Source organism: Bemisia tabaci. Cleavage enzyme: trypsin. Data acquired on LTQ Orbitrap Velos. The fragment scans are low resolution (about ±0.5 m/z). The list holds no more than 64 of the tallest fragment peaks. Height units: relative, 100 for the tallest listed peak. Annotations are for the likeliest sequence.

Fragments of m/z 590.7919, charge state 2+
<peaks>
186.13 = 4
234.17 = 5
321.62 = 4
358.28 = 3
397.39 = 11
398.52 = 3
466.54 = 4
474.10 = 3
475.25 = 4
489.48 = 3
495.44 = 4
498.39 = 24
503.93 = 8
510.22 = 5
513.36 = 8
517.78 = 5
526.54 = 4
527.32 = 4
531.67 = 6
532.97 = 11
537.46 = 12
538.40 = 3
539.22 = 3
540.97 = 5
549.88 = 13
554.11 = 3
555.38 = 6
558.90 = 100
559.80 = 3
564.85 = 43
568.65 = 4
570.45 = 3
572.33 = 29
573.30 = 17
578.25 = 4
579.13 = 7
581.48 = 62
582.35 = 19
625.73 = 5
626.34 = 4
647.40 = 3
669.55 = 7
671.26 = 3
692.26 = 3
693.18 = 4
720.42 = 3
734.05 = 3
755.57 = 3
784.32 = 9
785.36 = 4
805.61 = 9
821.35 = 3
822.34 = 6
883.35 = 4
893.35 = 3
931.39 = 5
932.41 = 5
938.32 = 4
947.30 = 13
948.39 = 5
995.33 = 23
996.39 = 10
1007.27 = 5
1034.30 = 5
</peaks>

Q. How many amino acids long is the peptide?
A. Length: 11 residues.

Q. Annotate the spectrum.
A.
* 234.17 = y2
* 510.22 = y4
* 647.40 = y5
* 938.32 = y8
* 995.33 = y9
* 498.39 = y9^2
* 186.13 = b2
* 671.26 = b7
* 784.32 = b8
* 947.30 = b9
* 1034.30 = b10
* 397.39 = y3 or y6^2
* 581.48 = precursor-18^2
* 785.36 = b8 M+1
* 948.39 = b9 M+1
* 996.39 = y9 M+1

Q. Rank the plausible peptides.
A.
- GKGGSM[Oxidation]HLYSK	0.99